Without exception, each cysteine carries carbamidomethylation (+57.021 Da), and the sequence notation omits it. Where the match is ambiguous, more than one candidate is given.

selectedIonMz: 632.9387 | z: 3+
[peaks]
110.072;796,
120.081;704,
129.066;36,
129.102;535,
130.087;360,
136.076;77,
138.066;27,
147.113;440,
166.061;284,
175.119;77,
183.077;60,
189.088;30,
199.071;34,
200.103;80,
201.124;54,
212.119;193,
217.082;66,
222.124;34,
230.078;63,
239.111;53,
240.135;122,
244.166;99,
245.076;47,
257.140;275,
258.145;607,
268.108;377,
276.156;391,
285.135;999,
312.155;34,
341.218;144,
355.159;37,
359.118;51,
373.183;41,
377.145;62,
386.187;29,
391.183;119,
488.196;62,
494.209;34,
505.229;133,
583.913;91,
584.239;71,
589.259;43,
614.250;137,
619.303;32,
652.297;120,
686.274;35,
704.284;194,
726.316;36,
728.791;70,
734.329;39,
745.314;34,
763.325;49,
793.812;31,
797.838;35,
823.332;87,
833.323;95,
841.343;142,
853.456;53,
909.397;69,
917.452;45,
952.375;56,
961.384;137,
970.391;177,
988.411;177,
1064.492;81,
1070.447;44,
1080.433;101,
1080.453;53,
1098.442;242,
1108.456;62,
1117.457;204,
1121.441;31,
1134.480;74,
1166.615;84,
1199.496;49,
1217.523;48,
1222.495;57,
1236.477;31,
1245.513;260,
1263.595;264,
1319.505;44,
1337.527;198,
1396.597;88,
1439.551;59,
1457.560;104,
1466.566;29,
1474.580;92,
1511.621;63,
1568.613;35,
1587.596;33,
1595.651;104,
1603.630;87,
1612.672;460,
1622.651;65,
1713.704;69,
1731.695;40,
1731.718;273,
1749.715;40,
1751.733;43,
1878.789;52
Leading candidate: FHTDRSEDEQFNDEK (confidence 99%)
Modified residues: none | Chemical formula: C79H113N23O32 | Backbone bonds with an ion: 11 of 14 | Species: Spodoptera frugiperda | Precursor neutral mass: 1895.794 Da | Stretches of unproven order: R5-D8
Explained peaks:
b2	285.135
immonium H	110.072
immonium F	120.081
y2-H2O	258.145
y1-H2O	129.102
y13	1612.672
y1	147.113
y2	276.156
y1-NH3	130.087
a2	257.140
y14-H2O	1731.718
b10	1245.513
b9	1117.457
b8	988.411
b10-H2O^2	614.250
y4	505.229
y5	652.297
y3	391.183
y13-NH3	1595.651
y14^3	583.913
y11	1396.597
b13-H2O	1603.630
y7	909.397
internal TD	217.082
y12	1511.621
internal ND	230.078
y4-NH3	488.196
internal FND	377.145
y10-H2O	1222.495
internal NDE	359.118
y6-NH3	763.325
a10	1217.523
internal ED	245.076
internal TDR	373.183
y13-H2O^2	797.838
internal TD-H2O	199.071
internal TD-CO	189.088
b3	386.187

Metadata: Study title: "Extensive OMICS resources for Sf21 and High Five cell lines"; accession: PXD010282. Organisms in this study: Spodoptera frugiperda and Trichoplusia ni. The sample: strain: Sf21; material: cells; extract: tryptic peptides, high pH reversed-phase prefractionated; method: MaxQuant Andromeda peak list, HCD FTMS. Proteins were digested with trypsin. The software merged each recognised isotope cluster into one peak at charge 1.